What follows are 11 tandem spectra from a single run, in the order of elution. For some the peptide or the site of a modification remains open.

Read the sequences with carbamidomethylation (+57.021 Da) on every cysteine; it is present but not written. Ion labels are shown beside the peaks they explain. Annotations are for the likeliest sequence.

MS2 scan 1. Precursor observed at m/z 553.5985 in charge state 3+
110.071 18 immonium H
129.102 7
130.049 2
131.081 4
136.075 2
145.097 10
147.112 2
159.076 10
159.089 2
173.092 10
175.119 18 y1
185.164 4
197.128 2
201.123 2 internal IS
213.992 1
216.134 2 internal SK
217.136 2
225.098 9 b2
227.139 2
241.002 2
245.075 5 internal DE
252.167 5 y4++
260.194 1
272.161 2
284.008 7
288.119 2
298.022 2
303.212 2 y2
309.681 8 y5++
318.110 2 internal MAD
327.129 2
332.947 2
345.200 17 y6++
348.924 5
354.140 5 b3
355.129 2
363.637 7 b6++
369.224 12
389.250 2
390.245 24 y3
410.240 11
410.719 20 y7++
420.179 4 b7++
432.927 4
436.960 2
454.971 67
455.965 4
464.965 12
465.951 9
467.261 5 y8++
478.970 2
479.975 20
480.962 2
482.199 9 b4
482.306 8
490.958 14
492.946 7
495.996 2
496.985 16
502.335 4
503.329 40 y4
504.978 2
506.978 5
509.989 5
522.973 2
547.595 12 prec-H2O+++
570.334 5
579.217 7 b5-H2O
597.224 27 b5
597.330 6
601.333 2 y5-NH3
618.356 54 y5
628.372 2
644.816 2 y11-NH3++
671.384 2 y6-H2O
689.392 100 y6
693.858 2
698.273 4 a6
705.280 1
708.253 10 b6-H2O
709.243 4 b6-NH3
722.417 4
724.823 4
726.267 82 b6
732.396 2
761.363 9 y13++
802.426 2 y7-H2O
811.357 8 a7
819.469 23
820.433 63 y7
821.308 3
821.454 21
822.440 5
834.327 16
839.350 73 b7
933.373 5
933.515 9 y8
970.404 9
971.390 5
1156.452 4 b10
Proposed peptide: HSEQDELMADISKR
Probability correct: 80%
Competing matches: HSEQN(deam)ELMADISKR (confidence 10%)
Neutral mass: 1657.774 Da

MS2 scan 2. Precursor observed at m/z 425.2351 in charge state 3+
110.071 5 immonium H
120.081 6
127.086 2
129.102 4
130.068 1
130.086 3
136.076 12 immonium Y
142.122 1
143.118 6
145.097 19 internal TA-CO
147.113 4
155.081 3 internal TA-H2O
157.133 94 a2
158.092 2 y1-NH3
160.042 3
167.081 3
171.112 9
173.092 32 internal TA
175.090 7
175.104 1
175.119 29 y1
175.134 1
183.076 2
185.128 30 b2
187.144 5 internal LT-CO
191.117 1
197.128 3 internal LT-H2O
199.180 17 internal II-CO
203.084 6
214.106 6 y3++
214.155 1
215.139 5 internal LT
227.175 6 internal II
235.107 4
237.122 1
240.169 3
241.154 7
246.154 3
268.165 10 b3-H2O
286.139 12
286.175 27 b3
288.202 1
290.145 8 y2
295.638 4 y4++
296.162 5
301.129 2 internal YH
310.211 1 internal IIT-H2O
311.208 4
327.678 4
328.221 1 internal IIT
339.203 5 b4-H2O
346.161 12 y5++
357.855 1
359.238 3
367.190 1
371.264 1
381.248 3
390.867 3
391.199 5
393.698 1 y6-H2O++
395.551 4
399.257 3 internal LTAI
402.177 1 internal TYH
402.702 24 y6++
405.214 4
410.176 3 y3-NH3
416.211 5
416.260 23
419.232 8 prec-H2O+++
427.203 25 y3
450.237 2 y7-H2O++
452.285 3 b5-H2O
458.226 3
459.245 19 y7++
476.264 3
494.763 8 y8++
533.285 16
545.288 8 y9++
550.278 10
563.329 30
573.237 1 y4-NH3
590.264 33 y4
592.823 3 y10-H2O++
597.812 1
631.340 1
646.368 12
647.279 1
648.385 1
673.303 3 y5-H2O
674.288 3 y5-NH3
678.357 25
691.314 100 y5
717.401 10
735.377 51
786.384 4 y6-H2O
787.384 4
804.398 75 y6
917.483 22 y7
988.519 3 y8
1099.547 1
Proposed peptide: ALTAIITYHDR
Probability correct: 99%
Chemical formula: C57H92N16O17 | Organism: Homo sapiens | Neutral mass: 1272.683 Da | Order taken from the database: A1-L2

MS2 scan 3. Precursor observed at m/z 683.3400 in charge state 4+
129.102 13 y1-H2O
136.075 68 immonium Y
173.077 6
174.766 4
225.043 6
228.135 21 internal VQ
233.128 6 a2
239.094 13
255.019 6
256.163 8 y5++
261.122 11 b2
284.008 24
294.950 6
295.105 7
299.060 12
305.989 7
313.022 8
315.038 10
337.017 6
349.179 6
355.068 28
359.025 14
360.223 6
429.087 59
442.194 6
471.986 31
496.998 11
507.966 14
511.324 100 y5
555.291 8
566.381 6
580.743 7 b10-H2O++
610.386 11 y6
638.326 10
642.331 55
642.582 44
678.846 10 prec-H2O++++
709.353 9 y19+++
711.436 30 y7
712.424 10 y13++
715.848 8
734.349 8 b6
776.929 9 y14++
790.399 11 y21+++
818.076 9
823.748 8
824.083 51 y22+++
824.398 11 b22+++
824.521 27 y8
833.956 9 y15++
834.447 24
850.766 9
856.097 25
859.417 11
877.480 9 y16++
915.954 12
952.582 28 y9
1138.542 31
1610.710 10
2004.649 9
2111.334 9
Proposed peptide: YPTDKEQN(deam)SNEEDKVQLTVPPGIK
Probability correct: 35%
Competing matches: YPTDKEQ(deam)NSNEEDKVQLTVPPGIK (confidence 35%); YPTDKEQNSN(deam)EEDKVQLTVPPGIK (confidence 25%); YPTDKEQNSNEEDKVQLTVPPGIK with an M+1 precursor (confidence 5%)
Organism: Homo sapiens | Neutral mass: 2729.331 Da

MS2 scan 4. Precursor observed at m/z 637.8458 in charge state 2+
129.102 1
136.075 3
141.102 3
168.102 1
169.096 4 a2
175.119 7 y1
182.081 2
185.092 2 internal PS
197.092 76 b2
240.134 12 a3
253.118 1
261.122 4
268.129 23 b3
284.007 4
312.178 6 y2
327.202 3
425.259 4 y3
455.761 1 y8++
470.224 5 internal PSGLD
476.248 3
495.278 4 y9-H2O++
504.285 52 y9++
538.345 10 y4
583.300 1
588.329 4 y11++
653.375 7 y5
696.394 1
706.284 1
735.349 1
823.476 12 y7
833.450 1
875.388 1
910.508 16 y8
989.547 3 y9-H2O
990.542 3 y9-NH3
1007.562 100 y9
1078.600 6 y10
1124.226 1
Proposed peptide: (ac)-GPAPSGLDLLHR
Probability correct: 99%
Chemical formula: C56H91N17O17 | Organism: Homo sapiens | Neutral mass: 1273.677 Da | Order taken from the database: G6-L7

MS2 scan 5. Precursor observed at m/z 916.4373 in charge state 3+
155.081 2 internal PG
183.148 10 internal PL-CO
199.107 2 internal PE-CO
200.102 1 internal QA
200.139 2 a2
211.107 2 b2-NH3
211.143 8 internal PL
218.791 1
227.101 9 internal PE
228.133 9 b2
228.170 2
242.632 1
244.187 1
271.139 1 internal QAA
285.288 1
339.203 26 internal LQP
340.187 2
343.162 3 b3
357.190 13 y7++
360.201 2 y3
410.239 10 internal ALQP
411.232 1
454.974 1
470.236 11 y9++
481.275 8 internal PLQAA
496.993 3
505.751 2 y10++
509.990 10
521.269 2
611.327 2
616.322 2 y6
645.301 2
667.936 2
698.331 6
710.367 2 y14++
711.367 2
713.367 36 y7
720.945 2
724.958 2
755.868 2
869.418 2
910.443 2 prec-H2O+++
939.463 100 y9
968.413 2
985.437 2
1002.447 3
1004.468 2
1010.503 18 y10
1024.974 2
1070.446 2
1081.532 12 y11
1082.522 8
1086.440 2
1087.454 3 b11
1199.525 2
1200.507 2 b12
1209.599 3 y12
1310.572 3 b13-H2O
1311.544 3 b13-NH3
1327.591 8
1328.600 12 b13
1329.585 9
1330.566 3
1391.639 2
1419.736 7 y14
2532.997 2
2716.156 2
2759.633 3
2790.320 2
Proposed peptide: NLDPEN(deam)GSGMALQPLQAAPEPGAQGQR
Probability correct: 65%
Competing matches: NLDPENGSGMALQ(deam)PLQAAPEPGAQGQR (confidence 25%)
Localization is not certain.
Organism: Homo sapiens | Neutral mass: 2746.290 Da

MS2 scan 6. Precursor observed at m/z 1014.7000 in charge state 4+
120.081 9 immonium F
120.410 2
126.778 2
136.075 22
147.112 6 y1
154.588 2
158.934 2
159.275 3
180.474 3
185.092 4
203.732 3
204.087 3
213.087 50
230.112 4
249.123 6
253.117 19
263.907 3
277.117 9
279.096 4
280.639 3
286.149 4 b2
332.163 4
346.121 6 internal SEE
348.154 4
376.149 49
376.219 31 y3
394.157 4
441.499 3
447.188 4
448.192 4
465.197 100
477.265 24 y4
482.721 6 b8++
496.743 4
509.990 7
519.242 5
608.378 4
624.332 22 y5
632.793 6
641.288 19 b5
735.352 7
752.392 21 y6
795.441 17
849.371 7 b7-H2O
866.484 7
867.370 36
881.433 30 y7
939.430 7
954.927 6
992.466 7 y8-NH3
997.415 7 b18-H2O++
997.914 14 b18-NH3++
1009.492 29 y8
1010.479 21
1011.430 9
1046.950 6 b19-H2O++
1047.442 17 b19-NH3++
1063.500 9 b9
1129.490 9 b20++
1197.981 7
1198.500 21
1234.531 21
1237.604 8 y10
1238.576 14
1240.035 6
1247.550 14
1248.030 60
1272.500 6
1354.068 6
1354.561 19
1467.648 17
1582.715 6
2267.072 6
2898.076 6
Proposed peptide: EREPEPEPVEANSEESDSVFSENTEDLQEQFTTQK with an M+1 precursor
Probability correct: 70%
Competing matches: EREPEPEPVEANSEESDSVFSEN(deam)TEDLQEQFTTQK (confidence 15%); EREPEPEPVEANSEESDSVFSENTEDLQ(deam)EQFTTQK (confidence 5%)
Organism: Homo sapiens | Neutral mass: 4054.771 Da (M+1 peak)

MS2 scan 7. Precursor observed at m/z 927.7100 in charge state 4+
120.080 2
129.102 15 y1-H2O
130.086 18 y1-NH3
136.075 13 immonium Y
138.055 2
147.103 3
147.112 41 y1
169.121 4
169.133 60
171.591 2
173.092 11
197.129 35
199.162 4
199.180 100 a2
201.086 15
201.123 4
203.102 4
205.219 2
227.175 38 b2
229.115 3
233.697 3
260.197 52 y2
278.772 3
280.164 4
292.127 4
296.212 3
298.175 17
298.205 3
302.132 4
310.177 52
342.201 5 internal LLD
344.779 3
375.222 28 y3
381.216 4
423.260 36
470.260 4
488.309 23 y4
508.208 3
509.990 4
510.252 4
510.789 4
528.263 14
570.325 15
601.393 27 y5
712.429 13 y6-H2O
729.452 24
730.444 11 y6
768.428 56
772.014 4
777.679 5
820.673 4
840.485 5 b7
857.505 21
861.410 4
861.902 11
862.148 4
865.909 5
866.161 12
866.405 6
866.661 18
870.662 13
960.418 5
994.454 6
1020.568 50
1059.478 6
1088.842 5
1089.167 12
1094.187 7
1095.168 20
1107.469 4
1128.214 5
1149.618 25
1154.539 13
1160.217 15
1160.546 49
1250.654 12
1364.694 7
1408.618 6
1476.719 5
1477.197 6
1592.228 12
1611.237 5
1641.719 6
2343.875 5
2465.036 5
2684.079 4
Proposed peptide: LLAEKEREMAEMRARMQQQLDEYQELLDIK
Probability correct: 90%
Chemical formula: C157H263N45O52S3 | Organism: Homo sapiens | Neutral mass: 3706.811 Da | Order taken from the database: A3-R7, E8-Q24

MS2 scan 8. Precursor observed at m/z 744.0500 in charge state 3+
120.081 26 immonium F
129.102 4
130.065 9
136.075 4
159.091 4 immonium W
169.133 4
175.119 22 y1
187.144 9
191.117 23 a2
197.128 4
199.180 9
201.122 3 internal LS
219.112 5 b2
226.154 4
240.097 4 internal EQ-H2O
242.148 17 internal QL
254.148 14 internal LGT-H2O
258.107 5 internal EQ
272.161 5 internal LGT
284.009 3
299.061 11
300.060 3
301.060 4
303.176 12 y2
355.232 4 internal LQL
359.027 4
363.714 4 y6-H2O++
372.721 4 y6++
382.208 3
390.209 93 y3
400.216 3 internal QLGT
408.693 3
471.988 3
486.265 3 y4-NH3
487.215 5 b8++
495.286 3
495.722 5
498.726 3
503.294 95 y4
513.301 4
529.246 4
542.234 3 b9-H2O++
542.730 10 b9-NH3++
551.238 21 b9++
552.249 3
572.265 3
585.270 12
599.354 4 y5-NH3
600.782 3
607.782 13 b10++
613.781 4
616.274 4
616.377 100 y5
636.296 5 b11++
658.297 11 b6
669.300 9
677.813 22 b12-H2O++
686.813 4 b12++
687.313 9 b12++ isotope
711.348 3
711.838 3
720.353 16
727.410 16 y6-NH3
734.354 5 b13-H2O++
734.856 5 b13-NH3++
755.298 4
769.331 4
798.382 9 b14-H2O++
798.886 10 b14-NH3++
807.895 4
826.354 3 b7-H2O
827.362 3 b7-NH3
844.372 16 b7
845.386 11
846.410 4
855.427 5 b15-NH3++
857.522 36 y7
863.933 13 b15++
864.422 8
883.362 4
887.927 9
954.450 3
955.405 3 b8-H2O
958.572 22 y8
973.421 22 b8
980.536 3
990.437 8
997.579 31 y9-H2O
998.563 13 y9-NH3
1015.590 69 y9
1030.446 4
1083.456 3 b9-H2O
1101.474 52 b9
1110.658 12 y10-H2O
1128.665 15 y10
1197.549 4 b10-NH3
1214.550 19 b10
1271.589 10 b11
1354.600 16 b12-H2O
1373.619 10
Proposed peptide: AFNSHTWEQLGTLQLLSQR with an M+1 precursor
Probability correct: 90%
Chemical formula: C99H153N29O30 | Organism: Homo sapiens | Neutral mass: 2229.128 Da (M+1 peak) | Order taken from the database: A1-F2, N3-T6

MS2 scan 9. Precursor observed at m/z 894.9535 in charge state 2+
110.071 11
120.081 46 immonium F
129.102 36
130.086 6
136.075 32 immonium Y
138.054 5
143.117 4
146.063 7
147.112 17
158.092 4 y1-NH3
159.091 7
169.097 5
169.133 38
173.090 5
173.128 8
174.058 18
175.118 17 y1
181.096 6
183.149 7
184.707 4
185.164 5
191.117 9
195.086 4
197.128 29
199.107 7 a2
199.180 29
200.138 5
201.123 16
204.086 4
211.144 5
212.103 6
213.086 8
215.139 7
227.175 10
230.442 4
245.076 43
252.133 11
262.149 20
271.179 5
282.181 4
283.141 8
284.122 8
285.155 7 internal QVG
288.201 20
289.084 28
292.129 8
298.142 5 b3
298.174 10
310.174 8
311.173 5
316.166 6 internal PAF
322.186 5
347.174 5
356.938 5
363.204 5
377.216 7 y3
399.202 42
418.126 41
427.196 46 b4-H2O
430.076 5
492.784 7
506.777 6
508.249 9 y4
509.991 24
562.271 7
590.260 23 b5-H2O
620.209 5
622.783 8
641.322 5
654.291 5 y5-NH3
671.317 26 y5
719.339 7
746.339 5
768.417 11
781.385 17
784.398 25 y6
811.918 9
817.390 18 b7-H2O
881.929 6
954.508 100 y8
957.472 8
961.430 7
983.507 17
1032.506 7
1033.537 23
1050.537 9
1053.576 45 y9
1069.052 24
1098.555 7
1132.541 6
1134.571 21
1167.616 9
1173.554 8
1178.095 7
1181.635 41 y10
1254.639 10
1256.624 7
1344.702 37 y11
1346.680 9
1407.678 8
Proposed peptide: EPAFYQVGILYMTTR
Probability correct: 99%
Chemical formula: C83H125N19O23S | Organism: Homo sapiens | Neutral mass: 1787.892 Da | Order taken from the database: E1-A3, G8-I9

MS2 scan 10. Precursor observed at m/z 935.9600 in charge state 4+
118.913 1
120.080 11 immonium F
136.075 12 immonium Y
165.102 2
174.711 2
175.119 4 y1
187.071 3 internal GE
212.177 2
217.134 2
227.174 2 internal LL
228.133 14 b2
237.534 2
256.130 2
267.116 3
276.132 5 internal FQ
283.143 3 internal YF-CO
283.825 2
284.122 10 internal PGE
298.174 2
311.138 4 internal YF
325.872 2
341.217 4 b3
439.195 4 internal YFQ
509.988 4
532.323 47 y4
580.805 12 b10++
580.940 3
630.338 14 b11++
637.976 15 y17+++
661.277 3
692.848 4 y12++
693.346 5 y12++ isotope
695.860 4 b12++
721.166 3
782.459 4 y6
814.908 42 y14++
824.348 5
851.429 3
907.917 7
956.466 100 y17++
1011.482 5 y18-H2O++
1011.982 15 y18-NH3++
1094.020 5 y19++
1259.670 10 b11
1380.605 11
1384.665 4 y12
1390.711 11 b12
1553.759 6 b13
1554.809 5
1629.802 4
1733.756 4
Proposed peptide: LNLLQSHPQEVMYFQPGEPFGSVEDDHIPFLR with an M+1 precursor
Probability correct: 90%
Chemical formula: C171H251N43O50S | Organism: Homo sapiens | Neutral mass: 3739.811 Da (M+1 peak) | Order taken from the database: L1-N2, L4-E10, F14-Q15, P16-E18, P19-F20, G21-D26, H27-I28, P29-L31

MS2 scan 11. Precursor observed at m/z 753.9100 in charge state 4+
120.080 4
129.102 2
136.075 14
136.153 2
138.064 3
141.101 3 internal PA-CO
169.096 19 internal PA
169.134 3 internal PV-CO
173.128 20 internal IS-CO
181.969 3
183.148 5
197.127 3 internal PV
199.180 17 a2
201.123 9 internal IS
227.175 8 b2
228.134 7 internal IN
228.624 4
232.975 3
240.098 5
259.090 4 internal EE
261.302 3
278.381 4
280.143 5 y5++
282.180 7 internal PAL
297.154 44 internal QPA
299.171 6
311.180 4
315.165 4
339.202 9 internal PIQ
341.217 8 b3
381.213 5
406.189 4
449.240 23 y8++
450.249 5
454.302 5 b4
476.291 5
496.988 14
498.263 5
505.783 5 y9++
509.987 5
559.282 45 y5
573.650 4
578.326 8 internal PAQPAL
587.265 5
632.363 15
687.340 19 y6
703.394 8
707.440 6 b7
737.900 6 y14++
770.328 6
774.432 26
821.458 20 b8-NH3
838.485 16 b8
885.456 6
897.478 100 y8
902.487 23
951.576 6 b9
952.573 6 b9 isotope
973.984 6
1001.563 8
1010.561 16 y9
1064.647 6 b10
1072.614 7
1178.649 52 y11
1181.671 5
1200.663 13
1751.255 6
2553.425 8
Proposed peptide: IINLGPVMLISEEQPAQPALPIQPEGTR with an M+1 precursor
Probability correct: 85%
Chemical formula: C134H223N35O41S | Organism: Homo sapiens | Neutral mass: 3011.611 Da (M+1 peak) | Order taken from the database: G5-V7, S11-Q14, P15-Q17, P18-A19, P21-I22, P24-R28

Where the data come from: Sample species: Homo sapiens. Proteins were subjected to digestion with trypsin. Method used for fragmentation: HCD.